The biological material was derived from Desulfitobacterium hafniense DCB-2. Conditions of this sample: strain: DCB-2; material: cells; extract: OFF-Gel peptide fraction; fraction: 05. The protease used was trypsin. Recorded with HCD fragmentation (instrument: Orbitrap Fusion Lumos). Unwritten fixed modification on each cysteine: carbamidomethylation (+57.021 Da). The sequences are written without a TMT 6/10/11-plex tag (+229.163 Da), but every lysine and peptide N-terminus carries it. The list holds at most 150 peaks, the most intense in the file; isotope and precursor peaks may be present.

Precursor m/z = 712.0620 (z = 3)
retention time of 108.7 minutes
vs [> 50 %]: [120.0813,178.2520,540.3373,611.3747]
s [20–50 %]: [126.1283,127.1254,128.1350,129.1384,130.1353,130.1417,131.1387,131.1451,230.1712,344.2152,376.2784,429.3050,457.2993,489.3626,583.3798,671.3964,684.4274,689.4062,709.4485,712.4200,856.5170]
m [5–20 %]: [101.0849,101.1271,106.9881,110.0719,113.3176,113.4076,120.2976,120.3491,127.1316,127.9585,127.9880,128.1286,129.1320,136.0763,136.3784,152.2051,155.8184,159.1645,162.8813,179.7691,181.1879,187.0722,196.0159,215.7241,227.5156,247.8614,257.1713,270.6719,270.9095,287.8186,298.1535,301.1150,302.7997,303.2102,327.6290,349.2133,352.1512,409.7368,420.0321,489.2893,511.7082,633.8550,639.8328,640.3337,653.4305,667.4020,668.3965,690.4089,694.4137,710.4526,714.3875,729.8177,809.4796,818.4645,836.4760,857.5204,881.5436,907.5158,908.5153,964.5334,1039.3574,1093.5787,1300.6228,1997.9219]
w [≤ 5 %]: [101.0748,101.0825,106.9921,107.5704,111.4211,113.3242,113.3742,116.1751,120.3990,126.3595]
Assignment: SATLSFAGENAFGYLK [firm]
Elemental formula: C93[13C]8H154N20[15N]2O28 | Calculated mass: 2133.1512 Da | Share of listed intensity explained: 45% | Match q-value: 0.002 | Protein: Peptide chain release factor 2 (prfB, B8FYY9) | Position in protein: 176-191
Peaks accounted for: 120.0813 imm. F; 126.1283 tag reporter; 127.1254 tag reporter; 127.1316 tag reporter; 128.1286 tag reporter; 128.1350 tag reporter; 129.1320 tag reporter; 129.1384 tag reporter; 130.1353 tag reporter; 130.1417 tag reporter; 131.1387 tag reporter; 131.1451 tag reporter; 136.0763 imm. Y; 230.1712 whole tag; 301.1150 int(GEN); 376.2784 y1; 489.2893 b3; 489.3626 y2; 671.3964 b5-H2O; 689.4062 b5; 690.4089 b5 isotope; 709.4485 y4; 710.4526 y4 isotope; 714.3875 y11-H2O(2+); 818.4645 b6-H2O; 836.4760 b6; 856.5170 y5; 857.5204 y5 isotope; 907.5158 b7; 908.5153 b7 isotope; 964.5334 b8; 1093.5787 b9